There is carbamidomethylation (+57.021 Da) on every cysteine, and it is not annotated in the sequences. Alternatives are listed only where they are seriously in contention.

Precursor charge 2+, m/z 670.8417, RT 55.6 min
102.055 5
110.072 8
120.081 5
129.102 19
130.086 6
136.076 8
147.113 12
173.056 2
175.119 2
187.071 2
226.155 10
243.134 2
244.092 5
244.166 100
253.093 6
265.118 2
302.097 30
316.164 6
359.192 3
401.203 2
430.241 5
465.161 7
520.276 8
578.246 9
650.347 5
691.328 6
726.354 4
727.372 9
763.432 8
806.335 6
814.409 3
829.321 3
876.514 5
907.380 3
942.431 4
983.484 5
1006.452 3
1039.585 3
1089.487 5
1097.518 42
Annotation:
- imm(E), 102.055
- y1-H2O, 129.102
- y1-NH3, 130.086
- imm(Y), 136.076
- y1, 147.113
- b2, 173.056
- GE internal, 187.071
- y2-H2O, 226.155
- y2, 244.166
- b3, 302.097
- y3, 359.192
- b4, 465.161
- LYKD internal, 520.276
- b5, 578.246
- y5, 650.347
- b6, 691.328
- y6, 763.432
- y7, 876.514
- y8, 1039.585
- b9, 1097.518
Sequence: DGEYLLYKDPK
Estimated confidence: 99%
Alternatives: none
PTMs: none
Elemental formula: C62H93N13O20
Mass error: +2.1 ppm
Matched intensity: 77%
Cleavages seen: 8 of 10
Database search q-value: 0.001
Precursor neutral mass: 1339.669 Da
Order not fixed by the main ion series: D1-G2, Y7-K8

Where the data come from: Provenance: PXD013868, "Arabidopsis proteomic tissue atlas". Species sampled: Arabidopsis thaliana. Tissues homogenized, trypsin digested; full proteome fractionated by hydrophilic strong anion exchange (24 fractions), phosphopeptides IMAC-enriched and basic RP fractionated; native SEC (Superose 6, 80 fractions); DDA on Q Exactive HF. Sample conditions: strain: Columbia-0; genotype: wild type. The peptides come from proteins digested with trypsin. Instrument: Q Exactive HF; fragmentation: HCD.